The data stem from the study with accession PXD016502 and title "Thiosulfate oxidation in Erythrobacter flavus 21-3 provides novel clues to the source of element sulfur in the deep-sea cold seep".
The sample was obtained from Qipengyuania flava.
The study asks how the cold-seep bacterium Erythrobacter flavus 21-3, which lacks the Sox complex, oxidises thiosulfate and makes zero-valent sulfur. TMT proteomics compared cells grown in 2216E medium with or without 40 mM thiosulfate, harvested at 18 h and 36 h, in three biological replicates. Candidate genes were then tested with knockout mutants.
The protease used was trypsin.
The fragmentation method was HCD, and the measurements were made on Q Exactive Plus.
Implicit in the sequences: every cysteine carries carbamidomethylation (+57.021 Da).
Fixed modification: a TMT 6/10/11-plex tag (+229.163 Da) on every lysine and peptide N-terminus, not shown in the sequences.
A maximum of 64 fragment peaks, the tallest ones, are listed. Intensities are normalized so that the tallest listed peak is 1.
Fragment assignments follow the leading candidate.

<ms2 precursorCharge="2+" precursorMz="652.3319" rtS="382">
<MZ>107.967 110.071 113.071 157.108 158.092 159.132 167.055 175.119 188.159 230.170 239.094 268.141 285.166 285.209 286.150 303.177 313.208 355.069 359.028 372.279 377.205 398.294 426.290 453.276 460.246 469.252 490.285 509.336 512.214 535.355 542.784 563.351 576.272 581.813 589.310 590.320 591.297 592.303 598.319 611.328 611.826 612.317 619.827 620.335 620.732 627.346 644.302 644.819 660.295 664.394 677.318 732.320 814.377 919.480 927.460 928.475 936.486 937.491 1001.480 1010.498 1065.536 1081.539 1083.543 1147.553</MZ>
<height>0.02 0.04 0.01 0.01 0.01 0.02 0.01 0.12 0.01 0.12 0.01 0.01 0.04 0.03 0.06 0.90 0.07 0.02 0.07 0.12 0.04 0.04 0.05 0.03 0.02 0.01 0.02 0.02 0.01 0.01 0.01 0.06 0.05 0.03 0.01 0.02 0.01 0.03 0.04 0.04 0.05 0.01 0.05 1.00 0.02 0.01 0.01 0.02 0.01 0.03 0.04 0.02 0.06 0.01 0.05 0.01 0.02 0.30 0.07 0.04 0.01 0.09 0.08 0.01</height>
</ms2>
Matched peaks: y1 +R (175.119); y2 +Q (303.177); y5 +GTD (576.272); y6 +T (677.318); y7 +H (814.377); y8 +I (927.460); b1 +M[+15.9949] (377.205); b2 +I (490.285); b3 +H (627.346); b7 (1001.480); y1-H2O (157.108); y1-NH3 (158.092); y2-H2O (285.166); y2-NH3 (286.150); y6-NH3 (660.295); b2-CH4SO (426.290); b3-CH4SO (563.351); b4-CH4SO (664.394); b7-CH4SO (937.491); p-CH4SO++ (620.335); immonium H (110.071); cleaved tag (230.170)
Suggested sequence: M[+15.9949]IHTGTDQR (99%)
Mods: oxidation on M1
Calculated monoisotopic mass: 1302.6553 Da
Mass error: -4.7 ppm
Backbone bonds with an ion: 6 of 8
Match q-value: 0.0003
Stretches of unproven order: G5-D7